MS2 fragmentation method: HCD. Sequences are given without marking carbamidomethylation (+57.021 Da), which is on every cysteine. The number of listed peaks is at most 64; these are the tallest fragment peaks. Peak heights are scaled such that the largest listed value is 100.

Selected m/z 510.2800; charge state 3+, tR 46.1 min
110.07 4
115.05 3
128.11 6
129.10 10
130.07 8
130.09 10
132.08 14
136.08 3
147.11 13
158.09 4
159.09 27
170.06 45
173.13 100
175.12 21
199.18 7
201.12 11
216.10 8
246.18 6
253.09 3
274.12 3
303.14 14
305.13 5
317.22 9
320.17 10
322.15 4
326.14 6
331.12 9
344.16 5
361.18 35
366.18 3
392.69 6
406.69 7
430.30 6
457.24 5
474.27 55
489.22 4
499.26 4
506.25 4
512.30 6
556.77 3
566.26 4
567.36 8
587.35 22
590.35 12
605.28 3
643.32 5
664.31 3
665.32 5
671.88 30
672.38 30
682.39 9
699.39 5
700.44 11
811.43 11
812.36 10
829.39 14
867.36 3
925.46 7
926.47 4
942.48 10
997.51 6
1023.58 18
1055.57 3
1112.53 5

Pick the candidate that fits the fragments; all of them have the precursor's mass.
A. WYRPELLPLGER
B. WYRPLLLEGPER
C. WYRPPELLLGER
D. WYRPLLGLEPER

C, i.e. WYRPPELLLGER.

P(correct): 99%
What each peak is: y1 = 175.12, y3 = 361.18, y4 = 474.27, y5 = 587.35, y6 = 700.44, y9 = 1023.58, y9(2+) = 512.30, y10(2+) = 590.35, y11(2+) = 671.88, b3 = 506.25, b6 = 829.39, b7 = 942.48, b8 = 1055.57, y1-17 = 158.09, y3-17 = 344.16, y4-17 = 457.24, b3-17 = 489.22, b6-17(2+) = 406.69, b7-17 = 925.46, a2 = 322.15, int(YR) = 320.17, imm Y = 136.08, imm W = 159.09, y11(2+) M+1 = 672.38